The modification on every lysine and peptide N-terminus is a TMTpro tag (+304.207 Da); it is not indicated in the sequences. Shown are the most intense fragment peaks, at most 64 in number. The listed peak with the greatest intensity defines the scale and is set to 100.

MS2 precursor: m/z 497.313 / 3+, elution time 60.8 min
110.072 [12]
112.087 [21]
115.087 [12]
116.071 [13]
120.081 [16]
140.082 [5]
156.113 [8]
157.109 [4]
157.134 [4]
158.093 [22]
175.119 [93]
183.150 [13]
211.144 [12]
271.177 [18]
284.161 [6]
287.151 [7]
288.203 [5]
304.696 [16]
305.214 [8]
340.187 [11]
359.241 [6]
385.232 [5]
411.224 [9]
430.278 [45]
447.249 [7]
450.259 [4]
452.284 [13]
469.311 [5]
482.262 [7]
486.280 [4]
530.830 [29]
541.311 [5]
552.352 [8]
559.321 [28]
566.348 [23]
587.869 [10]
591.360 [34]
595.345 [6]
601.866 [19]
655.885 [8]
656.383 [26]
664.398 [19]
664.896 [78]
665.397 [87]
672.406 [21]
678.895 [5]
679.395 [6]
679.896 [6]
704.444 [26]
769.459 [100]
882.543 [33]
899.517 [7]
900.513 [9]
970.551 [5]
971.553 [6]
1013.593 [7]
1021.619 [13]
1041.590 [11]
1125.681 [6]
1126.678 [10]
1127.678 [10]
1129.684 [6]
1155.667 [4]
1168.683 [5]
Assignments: 175.119 y1 +R; 288.203 y2 +L; 359.241 y3 +A; 430.278 y4 +A; 559.321 y5 +E; 672.406 y6 +L; 769.459 y7 +P; 385.232 y7^2; 882.543 y8 +L; 452.284 b1 +F; 304.696 b2^2 +R; 530.830 b6^2; 566.348 b7^2 +A; 601.866 b8^2 +A; 157.109 y1-18; 158.093 y1-17; 271.177 y2-17; 541.311 y5-18; 1021.619 y9-17; 591.360 b2-17; 704.444 b3-17; 183.150 internal LP-28; 211.144 internal LP; 340.187 internal PLE; 411.224 internal PLEA; 482.262 internal PLEAA; 595.345 internal PLEAAL; 112.087 immonium R-17; 120.081 immonium F; 305.214 whole tag
Proposed peptide: FRLPLEAALR, firm
Intensity explained: 61% | Backbone bonds with an ion: 9 of 9 | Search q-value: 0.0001 | From protein: Epiplakin (Eppk1, Q8R0W0) | Residues: 418-427 | Neutral mass: 1488.917 Da | Residues whose order the peaks leave open: none

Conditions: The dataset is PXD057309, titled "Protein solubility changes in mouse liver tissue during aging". The sample material stems from Mus musculus. Enzymatic digestion was performed using trypsin. Spectra were recorded on Orbitrap Exploris 480 using HCD fragmentation.